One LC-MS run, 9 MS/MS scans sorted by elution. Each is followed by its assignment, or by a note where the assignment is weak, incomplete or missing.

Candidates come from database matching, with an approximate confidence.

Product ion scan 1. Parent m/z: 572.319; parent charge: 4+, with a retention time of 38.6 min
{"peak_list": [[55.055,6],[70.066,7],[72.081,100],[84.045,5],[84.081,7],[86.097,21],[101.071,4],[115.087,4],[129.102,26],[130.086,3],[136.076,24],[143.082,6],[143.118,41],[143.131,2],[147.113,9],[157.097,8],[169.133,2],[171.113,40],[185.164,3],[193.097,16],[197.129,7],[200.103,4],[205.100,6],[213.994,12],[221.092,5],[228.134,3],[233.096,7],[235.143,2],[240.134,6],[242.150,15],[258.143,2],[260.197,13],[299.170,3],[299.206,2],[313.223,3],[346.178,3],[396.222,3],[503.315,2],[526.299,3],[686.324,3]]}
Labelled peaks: 72.081 imm(V), 143.118 a2, 171.113 b2, 129.102 y1-H2O, 136.076 imm(Y), 86.097 imm(L/I), 242.150 b3, 260.197 y2, 147.113 y1, 157.097 int VG, 84.081 imm(K-NH3), 197.129 int PV, 70.066 imm(P), 143.082 int AA, 240.134 int EK-H2O, 84.045 imm(E-H2O), 115.087 int AA-CO, 200.103 int AQ, 101.071 imm(Q), 228.134 int AVG, 130.086 y1-NH3, 396.222 int PVAQ, 299.170 int VAQ, 169.133 int PV-CO, 503.315 y4, 258.143 int EK
Candidate: VAAVGVEKPVAQAYVANDKDLK selected as M+1 [60%]

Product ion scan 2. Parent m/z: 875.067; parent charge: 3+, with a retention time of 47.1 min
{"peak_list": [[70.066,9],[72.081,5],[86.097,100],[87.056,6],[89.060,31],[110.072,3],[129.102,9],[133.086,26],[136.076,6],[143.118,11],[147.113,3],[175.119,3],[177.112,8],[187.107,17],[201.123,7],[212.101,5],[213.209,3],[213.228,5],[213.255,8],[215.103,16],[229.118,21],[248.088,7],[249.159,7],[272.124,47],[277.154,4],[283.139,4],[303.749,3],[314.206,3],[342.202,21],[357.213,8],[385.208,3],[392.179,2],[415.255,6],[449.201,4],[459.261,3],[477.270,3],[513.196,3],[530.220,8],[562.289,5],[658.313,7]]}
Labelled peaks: none made
Candidate: no peptide assigned

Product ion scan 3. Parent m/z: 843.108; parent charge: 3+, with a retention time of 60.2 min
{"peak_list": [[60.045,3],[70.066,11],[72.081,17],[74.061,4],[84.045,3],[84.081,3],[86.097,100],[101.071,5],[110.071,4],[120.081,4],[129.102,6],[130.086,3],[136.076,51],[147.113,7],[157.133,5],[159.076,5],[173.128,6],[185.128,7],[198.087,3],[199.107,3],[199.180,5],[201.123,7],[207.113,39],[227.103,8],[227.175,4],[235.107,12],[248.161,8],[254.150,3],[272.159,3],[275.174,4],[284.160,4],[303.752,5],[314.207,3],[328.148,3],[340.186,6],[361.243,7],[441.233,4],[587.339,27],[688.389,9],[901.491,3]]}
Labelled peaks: 86.097 imm(L/I), 136.076 imm(Y), 207.113 a2, 587.339 y5, 72.081 imm(V), 235.107 b2, 70.066 imm(P), 688.389 y6, 248.161 y2, 227.103 int PE, 361.243 y3, 185.128 int LA, 147.113 y1, 201.123 int SL, 129.102 y1-H2O, 340.186 int PEL, 173.128 int SL-CO, 159.076 int AS, 157.133 int LA-CO, 199.180 int LL-CO, 110.071 imm(H), 227.175 int LL, 441.233 int TPEL, 74.061 y1++, 254.150 int LAS-H2O, 272.159 int LAS, 199.107 int TP, 901.491 y9, 328.148 int TPE, 314.207 int SLL, 60.045 imm(S), 84.081 imm(K-NH3), 130.086 y1-NH3, 84.045 imm(E-H2O)
Candidate: AYN(+0.98)GGSVHGPLTSLLASGGVTPELTK [65%]

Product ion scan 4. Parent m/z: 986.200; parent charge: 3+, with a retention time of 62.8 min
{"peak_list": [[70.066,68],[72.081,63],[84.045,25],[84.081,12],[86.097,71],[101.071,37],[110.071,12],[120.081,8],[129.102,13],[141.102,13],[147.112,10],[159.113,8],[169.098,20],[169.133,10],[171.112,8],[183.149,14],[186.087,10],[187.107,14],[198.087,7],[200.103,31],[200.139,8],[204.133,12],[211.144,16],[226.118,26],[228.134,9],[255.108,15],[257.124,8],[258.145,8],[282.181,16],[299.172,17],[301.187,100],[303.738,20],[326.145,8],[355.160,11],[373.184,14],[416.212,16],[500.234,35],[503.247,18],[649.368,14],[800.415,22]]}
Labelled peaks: 301.187 y3, 86.097 imm(L/I), 70.066 imm(P), 72.081 imm(V), 101.071 imm(Q), 500.234 int PSISD, 200.103 int AQ, 84.045 imm(Q-NH3), 800.415 y8, 169.098 b2, 503.247 y5, 299.172 int VAQ, 211.144 int PL, 282.181 b3, 416.212 y4, 183.149 int PL-CO, 187.107 y2-NH3, 649.368 b13-H2O++, 141.102 a2, 129.102 y1-H2O, 110.071 imm(H), 84.081 imm(K-NH3), 204.133 y2, 186.087 int GQ, 147.112 y1, 228.134 int QV, 258.145 int SVA, 200.139 int QV-CO, 171.112 int VA, 257.124 int AGQ
Candidate: APLIVHDLLAGQSVAQVSDAGLPSISDPGK selected as M+1 [90%]
Modifications: none
Elemental formula: C130H215N35O43
Explained intensity: 85%
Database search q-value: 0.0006
From protein: Ribosomal RNA small subunit methyltransferase I (rsmI, A0A3F3HHH1)
Protein positions: 75-104

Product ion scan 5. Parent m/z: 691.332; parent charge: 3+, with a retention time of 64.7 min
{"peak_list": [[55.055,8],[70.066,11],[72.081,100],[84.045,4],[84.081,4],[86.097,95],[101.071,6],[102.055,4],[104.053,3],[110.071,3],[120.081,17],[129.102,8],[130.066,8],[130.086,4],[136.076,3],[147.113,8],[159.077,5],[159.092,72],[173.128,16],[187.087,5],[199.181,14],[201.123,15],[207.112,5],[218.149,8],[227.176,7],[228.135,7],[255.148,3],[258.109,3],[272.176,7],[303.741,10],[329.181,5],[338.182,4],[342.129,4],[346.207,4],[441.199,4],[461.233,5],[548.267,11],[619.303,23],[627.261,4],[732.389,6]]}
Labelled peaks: 72.081 imm(V), 86.097 imm(L/I), 159.092 imm(W), 619.303 y6, 201.123 y2-NH3, 70.066 imm(P), 548.267 y5, 129.102 y1-H2O, 147.113 y1, 218.149 y2, 732.389 y7, 101.071 imm(Q), 461.233 y4, 159.077 int AS, 329.181 y3-NH3, 102.055 imm(E), 342.129 int DPE, 84.045 imm(E-H2O), 627.261 b6, 130.086 y1-NH3, 84.081 imm(K-NH3), 441.199 int PEDV, 346.207 y3, 258.109 int ADA
Candidate: IGDPEDVADAAVWLASDQAK selected as M+1 [90%]
Modifications: none
Elemental formula: C90H139N23O33
Explained intensity: 77%
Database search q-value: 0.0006

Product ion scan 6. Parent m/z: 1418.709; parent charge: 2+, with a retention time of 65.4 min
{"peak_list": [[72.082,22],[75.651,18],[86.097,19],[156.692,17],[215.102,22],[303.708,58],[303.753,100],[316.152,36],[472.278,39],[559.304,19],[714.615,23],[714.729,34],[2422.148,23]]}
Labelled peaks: 472.278 y4, 316.152 b3, 215.102 b2, 72.082 imm(V), 86.097 imm(L/I), 559.304 y5
Candidate: VDTVVGLDGAVSDSAWTYAVGNVSPEVK selected as M+1 [60%]

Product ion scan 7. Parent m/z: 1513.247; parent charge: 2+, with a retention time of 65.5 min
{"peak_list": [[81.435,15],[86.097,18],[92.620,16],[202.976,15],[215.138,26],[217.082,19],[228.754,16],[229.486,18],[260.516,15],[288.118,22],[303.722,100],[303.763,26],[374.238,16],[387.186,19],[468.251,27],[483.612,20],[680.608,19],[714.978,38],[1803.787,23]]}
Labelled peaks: 468.251 y4, 288.118 b3, 387.186 b4, 217.082 b2, 86.097 imm(L/I)
Candidate: TDAVLTGDNLPLGDQANLAFMNANVTYGK selected as M+2 [55%]

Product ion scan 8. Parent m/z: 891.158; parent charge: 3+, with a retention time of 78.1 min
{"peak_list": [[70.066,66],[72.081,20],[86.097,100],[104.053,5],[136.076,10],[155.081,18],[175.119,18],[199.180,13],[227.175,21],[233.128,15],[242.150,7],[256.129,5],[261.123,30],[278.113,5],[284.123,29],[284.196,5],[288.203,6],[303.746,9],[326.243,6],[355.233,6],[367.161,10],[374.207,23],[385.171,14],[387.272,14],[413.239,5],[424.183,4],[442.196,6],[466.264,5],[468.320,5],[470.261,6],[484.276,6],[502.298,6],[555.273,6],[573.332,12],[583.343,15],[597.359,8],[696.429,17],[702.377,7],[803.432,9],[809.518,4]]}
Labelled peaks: 86.097 imm(L/I), 70.066 imm(P), 261.123 int PY, 284.123 int PGE, 374.207 int LPY, 227.175 b2, 72.081 imm(V), 155.081 int PG, 175.119 y1, 696.429 b7, 233.128 int PY-CO, 583.343 b6, 387.272 y3, 385.171 int PGET, 199.180 a2, 573.332 y5, 136.076 imm(Y), 803.432 y7, 702.377 y6, 242.150 int AGL, 502.298 y4, 326.243 b3, 355.233 int AGLL, 288.203 y2, 442.196 int PGETG, 413.239 int LVEA, 104.053 imm(M), 284.196 int GLL, 809.518 b8
Candidate: ILVEAGLLPYLPGETGLMTEADVLR selected as M+1 [99%]
Modifications: none
Elemental formula: C121H200N28O37S
Explained intensity: 88%
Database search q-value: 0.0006

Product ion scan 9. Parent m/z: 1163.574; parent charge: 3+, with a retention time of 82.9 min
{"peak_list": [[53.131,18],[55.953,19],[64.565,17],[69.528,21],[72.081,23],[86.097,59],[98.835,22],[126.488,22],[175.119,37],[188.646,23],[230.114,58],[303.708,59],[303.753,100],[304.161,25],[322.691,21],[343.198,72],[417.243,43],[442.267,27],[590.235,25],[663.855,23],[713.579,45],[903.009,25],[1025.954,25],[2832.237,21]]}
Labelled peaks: 343.198 b3, 86.097 imm(L/I), 230.114 b2, 417.243 y3, 175.119 y1, 442.267 b4, 304.161 y2, 72.081 imm(V)
Candidate: TQLVTTEEMQELDQYTMTTIGLSEDVLIER selected as M+2 [60%]

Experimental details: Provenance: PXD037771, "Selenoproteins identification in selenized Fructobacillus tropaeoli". Species: Fructobacillus tropaeoli. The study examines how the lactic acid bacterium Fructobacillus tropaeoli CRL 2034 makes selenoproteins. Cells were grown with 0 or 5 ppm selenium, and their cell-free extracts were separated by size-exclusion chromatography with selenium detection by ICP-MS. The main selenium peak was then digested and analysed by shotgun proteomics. Experimental condition: strain: CRL 2034; material: cell-free extract; medium: MRSf; time: 24 h growth; extract: size-exclusion chromatography selenium peak fraction, trypsin digest. Digest: trypsin. Spectra from Q Exactive HF, fragmentation method HCD.